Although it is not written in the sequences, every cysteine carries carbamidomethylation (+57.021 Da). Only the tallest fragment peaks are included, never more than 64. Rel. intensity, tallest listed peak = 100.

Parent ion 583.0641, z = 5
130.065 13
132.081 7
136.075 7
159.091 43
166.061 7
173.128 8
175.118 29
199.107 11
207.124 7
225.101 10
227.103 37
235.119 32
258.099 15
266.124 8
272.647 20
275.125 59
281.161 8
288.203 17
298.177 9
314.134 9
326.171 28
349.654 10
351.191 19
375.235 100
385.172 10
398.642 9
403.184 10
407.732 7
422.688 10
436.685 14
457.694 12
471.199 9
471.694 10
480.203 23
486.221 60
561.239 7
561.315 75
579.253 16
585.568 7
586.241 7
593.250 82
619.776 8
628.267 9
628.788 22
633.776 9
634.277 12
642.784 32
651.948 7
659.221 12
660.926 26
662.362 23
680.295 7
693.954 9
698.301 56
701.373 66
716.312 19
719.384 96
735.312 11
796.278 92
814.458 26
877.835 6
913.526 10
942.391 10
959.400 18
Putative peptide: HHQT(ph)PDPHQEENHSPEVIGTWSLR (confidence 70%); alternatively HHQTPDPHQEENHS(ph)PEVIGTWSLR (confidence 25%)
Protein: Hemogen (HEMGN, Q9BXL5) | Residues: 12-35 | Organism: Homo sapiens
Peaks accounted for (best match):
W immonium 159.091
y1 175.118
internal PE-CO 199.107
internal PH-CO 207.124
internal HS 225.101
internal PE 227.103
internal PH 235.119
internal HQ 266.124
y4-NH3++ 272.647
b2 275.125
y4++ 281.161
y2 288.203
internal SPE 314.134
internal PEV 326.171
b6-H3PO4++ 349.654
y6-H2O++ 351.191
y3 375.235
b3-H2O 385.172
b6++ 398.642
b3 403.184
y7-H2O++ 407.732
b4-H3PO4 486.221
y4 561.315
b16+++ 660.926
y5 662.362
b17+++ 693.954
b6-H3PO4 698.301
y6-H2O 701.373
y6 719.384
internal PHQEEN 735.312
b6 796.278
y7-H2O 814.458
b14++ 877.835
y8-H2O 913.526

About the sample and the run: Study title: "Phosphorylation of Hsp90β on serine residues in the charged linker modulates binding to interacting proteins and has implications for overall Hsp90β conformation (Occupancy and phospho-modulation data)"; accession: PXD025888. The sample is from Homo sapiens. Note that the instrument was Orbitrap Fusion.